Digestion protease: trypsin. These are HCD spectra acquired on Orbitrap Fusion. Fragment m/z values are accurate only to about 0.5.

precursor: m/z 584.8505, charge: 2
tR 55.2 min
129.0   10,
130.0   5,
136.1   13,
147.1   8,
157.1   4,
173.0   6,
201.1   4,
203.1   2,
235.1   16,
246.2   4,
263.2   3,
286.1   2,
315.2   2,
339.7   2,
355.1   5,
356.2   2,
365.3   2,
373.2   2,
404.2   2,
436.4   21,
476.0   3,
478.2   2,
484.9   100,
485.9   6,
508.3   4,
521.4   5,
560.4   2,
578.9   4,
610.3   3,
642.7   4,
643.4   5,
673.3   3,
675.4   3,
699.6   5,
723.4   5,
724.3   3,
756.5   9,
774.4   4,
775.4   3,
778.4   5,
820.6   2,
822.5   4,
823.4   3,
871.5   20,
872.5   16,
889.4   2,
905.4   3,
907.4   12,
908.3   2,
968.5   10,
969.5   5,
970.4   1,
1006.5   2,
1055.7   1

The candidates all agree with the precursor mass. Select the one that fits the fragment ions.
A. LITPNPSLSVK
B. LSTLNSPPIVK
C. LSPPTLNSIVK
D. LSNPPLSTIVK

The peptide is LSPPTLNSIVK (C). Matching the b and y ions to the spectrum gives 5 for A, 6 for B, 12 for C and 7 for D.

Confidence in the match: 0.99
What each peak is: 129.0 -> y1-H2O+; 147.1 -> y1+; 173.0 -> a2+; 201.1 -> b2+; 246.2 -> y2+; 436.4 -> y8++; 478.2 -> b5-H2O+; 484.9 -> y9++; 560.4 -> y5+; 673.3 -> y6+; 723.4 -> b7+; 756.5 -> y7-H2O+; 774.4 -> y7+; 871.5 -> y8+; 905.4 -> b9-H2O+; 968.5 -> y9+; 969.5 -> y9+ isotope